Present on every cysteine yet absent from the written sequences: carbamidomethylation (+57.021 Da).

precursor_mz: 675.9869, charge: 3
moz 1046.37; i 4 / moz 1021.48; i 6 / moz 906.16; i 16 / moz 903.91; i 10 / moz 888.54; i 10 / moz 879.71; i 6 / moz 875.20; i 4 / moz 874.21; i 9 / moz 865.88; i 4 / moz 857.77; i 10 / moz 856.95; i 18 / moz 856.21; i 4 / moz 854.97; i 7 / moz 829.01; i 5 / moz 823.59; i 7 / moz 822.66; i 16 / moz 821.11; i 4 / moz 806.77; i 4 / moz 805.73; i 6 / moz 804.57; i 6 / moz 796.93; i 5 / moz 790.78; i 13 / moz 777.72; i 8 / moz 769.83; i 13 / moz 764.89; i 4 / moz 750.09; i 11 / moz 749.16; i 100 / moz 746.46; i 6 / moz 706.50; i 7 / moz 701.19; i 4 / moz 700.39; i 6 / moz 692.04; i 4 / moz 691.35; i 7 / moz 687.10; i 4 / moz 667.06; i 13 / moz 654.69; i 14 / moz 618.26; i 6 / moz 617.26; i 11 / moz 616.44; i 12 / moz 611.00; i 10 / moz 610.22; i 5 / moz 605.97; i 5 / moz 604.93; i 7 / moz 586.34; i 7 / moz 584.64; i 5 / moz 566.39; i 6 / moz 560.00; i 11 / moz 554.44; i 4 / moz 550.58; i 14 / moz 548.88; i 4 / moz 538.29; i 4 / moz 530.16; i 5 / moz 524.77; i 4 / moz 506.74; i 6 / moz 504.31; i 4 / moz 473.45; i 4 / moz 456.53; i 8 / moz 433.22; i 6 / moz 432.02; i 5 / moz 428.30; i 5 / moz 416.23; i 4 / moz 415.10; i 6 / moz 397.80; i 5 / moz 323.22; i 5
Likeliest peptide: TNS(+79.97)M(+15.99)PVEMELGTIVRPR - 0.90; alternatively T(+79.97)NSM(+15.99)PVEMELGTIVRPR - 0.05
Same sequence; the site is what is uncertain.
Modifications: phosphorylation on S3 and oxidation on M4 | Chemical formula: C81H141N24O30PS2 | Calculated mass: 2024.9424 Da | Precursor mass error: -1.8 ppm | Intensity explained: 36% | Cleavages seen: 7 of 16 | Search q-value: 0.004 | Measured neutral mass: 2024.939 Da
Fragment annotation (top candidate): 428.30 [y3]; 456.53 [y8++]; 586.34 [y10++]; 700.39 [y12++]; 749.16 [y13++]; 822.66 [y14++]; 906.16 [y15++]; 530.16 [b4]; 856.95 [y15-H3PO4++]; 790.78 [b14-H2O++]; 829.01 [b15-H3PO4++]

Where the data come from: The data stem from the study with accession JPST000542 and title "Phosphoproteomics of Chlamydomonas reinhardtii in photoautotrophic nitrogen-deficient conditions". Proteins were subjected to digestion with trypsin. Recorded on LTQ Orbitrap. Fragments were measured at unit resolution, so match them within 0.5 m/z.